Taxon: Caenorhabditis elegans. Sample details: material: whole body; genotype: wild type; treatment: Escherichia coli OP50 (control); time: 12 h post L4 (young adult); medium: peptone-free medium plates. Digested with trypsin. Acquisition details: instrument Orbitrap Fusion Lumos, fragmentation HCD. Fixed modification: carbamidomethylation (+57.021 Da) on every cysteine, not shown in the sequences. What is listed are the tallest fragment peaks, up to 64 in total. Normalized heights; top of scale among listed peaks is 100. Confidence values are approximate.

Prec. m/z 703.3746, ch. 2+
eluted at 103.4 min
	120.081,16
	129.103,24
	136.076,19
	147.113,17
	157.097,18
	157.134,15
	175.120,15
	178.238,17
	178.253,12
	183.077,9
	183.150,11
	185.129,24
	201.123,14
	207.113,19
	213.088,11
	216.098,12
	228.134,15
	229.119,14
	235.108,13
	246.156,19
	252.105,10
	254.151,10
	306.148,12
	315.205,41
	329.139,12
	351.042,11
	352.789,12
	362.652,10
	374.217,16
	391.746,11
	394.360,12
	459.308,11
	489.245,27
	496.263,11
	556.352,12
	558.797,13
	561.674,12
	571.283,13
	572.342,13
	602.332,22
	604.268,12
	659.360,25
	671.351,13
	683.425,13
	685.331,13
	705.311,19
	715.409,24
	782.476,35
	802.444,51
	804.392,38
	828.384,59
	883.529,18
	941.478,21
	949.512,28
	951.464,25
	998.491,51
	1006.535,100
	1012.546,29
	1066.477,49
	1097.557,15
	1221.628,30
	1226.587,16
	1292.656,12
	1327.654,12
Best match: LASQGFSLIDQAR
Reliability: 0.99
Monoisotopic mass: 1404.7361 Da
Error: -1.1 ppm
Intensity explained: 32%
From protein: Uncharacterized protein C26F1.3 (C26F1.3, Q18232)
Location: 75-87
Taxon: Caenorhabditis elegans
Precursor neutral mass: 1404.735 Da
Ion assignments:
	120.081,16 <imm. F>
	129.103,24 <none>
	136.076,19 <none>
	147.113,17 <none>
	157.097,18 <none>
	157.134,15 <a2>
	175.120,15 <y1>
	178.238,17 <none>
	178.253,12 <none>
	183.077,9 <none>
	183.150,11 <none>
	185.129,24 <b2>
	201.123,14 <none>
	207.113,19 <none>
	213.088,11 <none>
	216.098,12 <none>
	228.134,15 <none>
	229.119,14 <none>
	235.108,13 <none>
	246.156,19 <y2>
	252.105,10 <none>
	254.151,10 <b3-H2O>
	306.148,12 <none>
	315.205,41 <none>
	329.139,12 <none>
	351.042,11 <none>
	352.789,12 <none>
	362.652,10 <none>
	374.217,16 <y3>
	391.746,11 <none>
	394.360,12 <none>
	459.308,11 <none>
	489.245,27 <y4>
	496.263,11 <none>
	556.352,12 <none>
	558.797,13 <y10-H2O++>
	561.674,12 <none>
	571.283,13 <none>
	572.342,13 <none>
	602.332,22 <y5>
	604.268,12 <none>
	659.360,25 <none>
	671.351,13 <none>
	683.425,13 <none>
	685.331,13 <none>
	705.311,19 <none>
	715.409,24 <y6>
	782.476,35 <none>
	802.444,51 <y7>
	804.392,38 <none>
	828.384,59 <none>
	883.529,18 <none>
	941.478,21 <none>
	949.512,28 <y8>
	951.464,25 <none>
	998.491,51 <none>
	1006.535,100 <y9>
	1012.546,29 <none>
	1066.477,49 <none>
	1097.557,15 <none>
	1221.628,30 <y11>
	1226.587,16 <none>
	1292.656,12 <y12>
	1327.654,12 <none>